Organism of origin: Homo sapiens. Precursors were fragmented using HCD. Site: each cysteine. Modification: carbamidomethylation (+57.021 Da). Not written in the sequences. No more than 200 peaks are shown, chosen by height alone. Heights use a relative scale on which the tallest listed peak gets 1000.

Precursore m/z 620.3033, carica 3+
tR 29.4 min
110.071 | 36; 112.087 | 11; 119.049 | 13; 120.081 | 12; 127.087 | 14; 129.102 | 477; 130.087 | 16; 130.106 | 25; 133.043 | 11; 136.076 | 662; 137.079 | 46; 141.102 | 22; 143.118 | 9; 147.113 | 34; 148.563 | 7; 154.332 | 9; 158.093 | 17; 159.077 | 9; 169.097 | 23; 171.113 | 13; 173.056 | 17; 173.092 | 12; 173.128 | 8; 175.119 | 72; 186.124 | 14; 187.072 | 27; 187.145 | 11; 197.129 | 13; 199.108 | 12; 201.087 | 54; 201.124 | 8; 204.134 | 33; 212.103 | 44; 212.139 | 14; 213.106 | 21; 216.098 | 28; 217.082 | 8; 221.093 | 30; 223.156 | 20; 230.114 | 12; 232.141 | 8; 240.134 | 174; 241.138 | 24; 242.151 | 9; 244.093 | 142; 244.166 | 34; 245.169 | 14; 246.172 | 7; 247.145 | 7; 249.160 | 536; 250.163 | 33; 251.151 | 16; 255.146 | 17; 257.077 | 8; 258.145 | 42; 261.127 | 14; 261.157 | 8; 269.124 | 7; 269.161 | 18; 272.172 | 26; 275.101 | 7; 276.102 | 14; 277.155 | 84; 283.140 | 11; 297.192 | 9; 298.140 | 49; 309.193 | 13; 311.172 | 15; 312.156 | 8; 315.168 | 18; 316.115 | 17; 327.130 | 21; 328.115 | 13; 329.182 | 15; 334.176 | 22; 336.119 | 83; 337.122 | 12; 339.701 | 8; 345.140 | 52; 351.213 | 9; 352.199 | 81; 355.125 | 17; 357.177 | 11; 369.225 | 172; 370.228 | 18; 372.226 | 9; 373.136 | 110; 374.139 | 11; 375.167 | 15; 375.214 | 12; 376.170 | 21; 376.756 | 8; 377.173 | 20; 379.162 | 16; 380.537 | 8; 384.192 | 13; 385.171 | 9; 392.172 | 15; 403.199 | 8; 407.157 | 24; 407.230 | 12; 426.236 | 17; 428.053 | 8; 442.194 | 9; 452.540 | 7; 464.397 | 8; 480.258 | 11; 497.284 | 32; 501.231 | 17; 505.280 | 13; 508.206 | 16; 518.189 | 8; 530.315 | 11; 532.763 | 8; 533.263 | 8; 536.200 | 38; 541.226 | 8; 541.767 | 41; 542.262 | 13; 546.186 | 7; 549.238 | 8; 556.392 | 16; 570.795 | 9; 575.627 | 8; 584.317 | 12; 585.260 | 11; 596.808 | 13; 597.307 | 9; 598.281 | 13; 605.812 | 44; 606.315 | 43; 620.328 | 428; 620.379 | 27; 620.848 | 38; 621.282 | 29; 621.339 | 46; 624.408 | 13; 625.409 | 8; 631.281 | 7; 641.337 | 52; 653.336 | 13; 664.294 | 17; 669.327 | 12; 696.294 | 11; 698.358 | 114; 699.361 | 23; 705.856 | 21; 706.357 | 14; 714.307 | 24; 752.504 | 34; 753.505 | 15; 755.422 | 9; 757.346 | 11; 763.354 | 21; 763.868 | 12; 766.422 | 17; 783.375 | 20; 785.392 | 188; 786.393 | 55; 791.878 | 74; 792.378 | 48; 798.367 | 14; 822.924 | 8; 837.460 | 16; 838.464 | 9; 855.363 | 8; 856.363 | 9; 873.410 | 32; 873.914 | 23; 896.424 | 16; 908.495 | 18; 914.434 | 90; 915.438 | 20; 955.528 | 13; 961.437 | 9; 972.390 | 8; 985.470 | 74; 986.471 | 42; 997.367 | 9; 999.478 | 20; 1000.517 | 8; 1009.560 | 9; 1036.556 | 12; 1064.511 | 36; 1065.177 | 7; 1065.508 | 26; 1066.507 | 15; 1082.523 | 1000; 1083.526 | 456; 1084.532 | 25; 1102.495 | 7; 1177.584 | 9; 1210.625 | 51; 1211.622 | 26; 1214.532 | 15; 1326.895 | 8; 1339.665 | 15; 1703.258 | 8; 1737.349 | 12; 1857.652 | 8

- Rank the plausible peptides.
  LYGDAEKPAESGGSQPPR
Assignment confidence: 0.99
Competing matches: none in contention

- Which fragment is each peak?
  112.09,immonium R-NH3
136.08,immonium Y
137.08,immonium Y isotope
141.10,PA-CO internal
158.09,y1-NH3
159.08,DA-CO internal
169.10,PA internal
173.06,GD internal
173.09,AE-CO internal
175.12,y1
187.07,DA internal
201.09,AE internal
216.10,SQ internal
217.08,ES internal
221.09,YG internal
240.13,EK-H2O internal
241.14,EK-H2O internal isotope
244.09,GDA internal
249.16,a2
250.16,a2 isotope
255.15,y2-NH3
258.15,EK internal
272.17,y2
277.16,b2
297.19,KPA internal
298.14,PAE internal
311.17,AEK-H2O internal
316.12,DAE internal
329.18,AEK internal
334.18,b3
336.12,YGD internal
337.12,YGD internal isotope
345.14,AESG internal
351.21,y3-H2O
352.20,y3-NH3
369.23,y3
370.23,y3 isotope
373.14,GDAE internal
374.14,GDAE internal isotope
384.19,y8-H2O 2+
385.17,PAES internal
407.16,YGDA internal
426.24,AEKP internal
442.19,PAESG internal
480.26,y4-NH3
497.28,y4
532.76,y11-H2O 2+
533.26,y11-H2O 2+ isotope
541.77,y11 2+
584.32,y5
596.81,y12-H2O 2+
597.31,y12-H2O 2+ isotope
605.81,y12 2+
606.32,y12 2+ isotope
641.34,y6
698.36,y7
699.36,y7 isotope
705.86,y14 2+
706.36,y14 2+ isotope
785.39,y8
786.39,y8 isotope
791.88,y16 2+
792.38,y16 2+ isotope
873.41,y17 2+
873.91,y17 2+ isotope
896.42,y9-H2O
914.43,y9
915.44,y9 isotope
985.47,y10
986.47,y10 isotope
1064.51,y11-H2O
1065.51,y11-H2O isotope
1066.51,y11-H2O 2nd isotope
1082.52,y11
1083.53,y11 isotope
1084.53,y11 2nd isotope
1210.63,y12
1211.62,y12 isotope
1339.67,y13

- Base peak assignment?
  m/z 1082.523 = y11; the last 11 residues (PAESGGSQPPR), charge 1+.

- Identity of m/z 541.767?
  For m/z 541.767, the assignment is y11 2+: the last 11 residues (PAESGGSQPPR), charge 2+.